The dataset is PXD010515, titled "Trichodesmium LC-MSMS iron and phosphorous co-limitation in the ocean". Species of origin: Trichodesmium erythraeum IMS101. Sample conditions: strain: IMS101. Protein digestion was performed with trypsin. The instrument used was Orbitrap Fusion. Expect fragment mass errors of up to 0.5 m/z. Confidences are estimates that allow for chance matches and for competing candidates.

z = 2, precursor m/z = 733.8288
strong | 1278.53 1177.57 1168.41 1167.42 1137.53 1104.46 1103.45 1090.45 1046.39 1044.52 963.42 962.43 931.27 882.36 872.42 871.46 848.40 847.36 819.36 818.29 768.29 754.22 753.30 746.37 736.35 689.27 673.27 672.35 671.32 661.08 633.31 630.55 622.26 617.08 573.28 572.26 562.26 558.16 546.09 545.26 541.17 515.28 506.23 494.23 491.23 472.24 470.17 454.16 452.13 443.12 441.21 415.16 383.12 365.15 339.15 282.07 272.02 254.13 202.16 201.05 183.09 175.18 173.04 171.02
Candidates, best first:
1. EAVGDLEMQEM[+15.9949]AK 0.99
Modifications: oxidation on M11; Formula: C59H99N15O24S2; Precursor error: +0.1 ppm; Protein's organism: Trichodesmium erythraeum
Fragment ions:
  173.04 a2
  183.09 b2-H2O
  201.05 b2
  272.02 a3
  282.07 b3-H2O
  339.15 b4-H2O
  365.15 y3
  454.16 b5-H2O
  472.24 b5
  494.23 y4
  622.26 y5
  736.35 y6-NH3
  753.30 y6
  882.36 y7
  1167.42 y10
  1168.41 y10 M+1